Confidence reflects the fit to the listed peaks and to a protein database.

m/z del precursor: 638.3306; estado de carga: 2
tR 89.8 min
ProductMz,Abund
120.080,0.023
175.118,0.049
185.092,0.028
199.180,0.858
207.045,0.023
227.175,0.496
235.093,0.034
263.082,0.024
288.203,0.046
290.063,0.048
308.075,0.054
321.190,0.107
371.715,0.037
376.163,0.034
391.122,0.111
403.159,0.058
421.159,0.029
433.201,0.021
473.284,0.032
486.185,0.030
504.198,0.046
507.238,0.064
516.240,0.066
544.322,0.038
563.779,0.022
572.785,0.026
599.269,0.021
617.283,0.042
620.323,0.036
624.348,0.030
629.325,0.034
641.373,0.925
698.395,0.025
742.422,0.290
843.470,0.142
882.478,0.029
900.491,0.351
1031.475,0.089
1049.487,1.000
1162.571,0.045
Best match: LLC(mmts)GTTPAANIR
Assignment confidence: 0.99
Mods: methylthio (MMTS) blocking on C3 | Theoretical neutral mass: 1274.6475 Da | Precursor error: -0.7 ppm | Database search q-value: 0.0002 | Source protein: Transthyretin-like family protein (HPBE_LOCUS16577, A0A183G4U9) | Protein positions: 28-39 | Taxon: Heligmosomoides polygyrus | Neutral mass: 1274.647 Da | Residues the ladder does not order: A9-N10
Assignments: 175.118 is y1, 288.203 is y2, 473.284 is y4, 544.322 is y5, 641.373 is y6, 321.190 is y6^2, 742.422 is y7, 371.715 is y7^2, 843.470 is y8, 900.491 is y9, 1049.487 is y10, 1162.571 is y11, 227.175 is b2, 624.348 is y6-17, 882.478 is y9-18, 1031.475 is y10-18, 572.785 is y11-18^2, 617.283 is b6-18, 199.180 is a2, 629.325 is p-18^2, 290.063 is C(mmts)GT-18 internal, 308.075 is C(mmts)GT internal, 421.159 is LC(mmts)GT internal

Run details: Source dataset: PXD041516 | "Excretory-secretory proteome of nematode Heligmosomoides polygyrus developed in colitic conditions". The origin of the sample is Heligmosomoides polygyrus bakeri. Recorded for this sample: material: excretory-secretory products; time: L4 stage (6 days post infection). Proteins were subjected to digestion with trypsin. These spectra were measured on LTQ Orbitrap Elite.